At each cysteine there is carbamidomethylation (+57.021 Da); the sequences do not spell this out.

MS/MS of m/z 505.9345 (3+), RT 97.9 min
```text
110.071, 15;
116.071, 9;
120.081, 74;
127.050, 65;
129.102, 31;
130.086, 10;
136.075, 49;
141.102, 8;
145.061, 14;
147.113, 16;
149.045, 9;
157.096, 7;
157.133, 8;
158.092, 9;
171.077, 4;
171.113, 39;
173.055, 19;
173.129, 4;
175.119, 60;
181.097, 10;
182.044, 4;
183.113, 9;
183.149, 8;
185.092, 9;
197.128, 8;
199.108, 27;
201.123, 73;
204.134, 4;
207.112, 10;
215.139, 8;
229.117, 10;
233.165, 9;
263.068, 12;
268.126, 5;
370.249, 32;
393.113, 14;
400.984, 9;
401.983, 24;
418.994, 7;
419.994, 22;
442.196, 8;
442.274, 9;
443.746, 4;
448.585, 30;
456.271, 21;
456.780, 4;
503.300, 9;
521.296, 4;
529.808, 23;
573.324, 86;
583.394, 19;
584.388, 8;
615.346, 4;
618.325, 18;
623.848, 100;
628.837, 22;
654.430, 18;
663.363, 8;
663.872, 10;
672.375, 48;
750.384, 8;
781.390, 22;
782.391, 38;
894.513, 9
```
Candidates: {"GDPTSFGDRPVLVR": "very strong"}
Modifications: none
Molecular formula: C66H106N20O21
Calculated mass: 1514.7841 Da
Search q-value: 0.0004
Matched peaks:
120.081 → immonium F
145.061 → a2
158.092 → y1-NH3
171.113 → internal PT-CO
173.055 → b2
175.119 → y1
181.097 → internal PT-H2O
197.128 → internal PV
199.108 → internal PT
370.249 → y6++
448.585 → y12+++
456.271 → y8++
521.296 → y9-NH3++
529.808 → y9++
573.324 → y10++
583.394 → y5
623.848 → y11++
663.363 → y12-H2O++
672.375 → y12++
894.513 → y8-NH3

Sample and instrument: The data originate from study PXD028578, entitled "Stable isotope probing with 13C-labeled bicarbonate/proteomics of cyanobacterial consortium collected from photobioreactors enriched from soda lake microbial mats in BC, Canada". Stable isotope probing with 13C-bicarbonate combined with metaproteomics was used to follow carbon transfer from the cyanobacterium Candidatus Phormidium alkaliphilum to heterotrophic members of an alkaliphilic soda-lake consortium. Cultures from a stirred photobioreactor received 2% 13C bicarbonate under a 16:8 h light:dark cycle. Samples were taken initially and at the end of each day and night over two days. The sample: organism: cyanobacterial consortium (Candidatus Phormidium alkaliphilum with heterotrophic bacteria); material: cell pellet; treatment: 13C-bicarbonate (2% 13C); setting: stirred photobioreactor, 16:8 h light:dark. The peptides come from proteins digested with trypsin. Acquisition details: instrument Q Exactive, fragmentation HCD.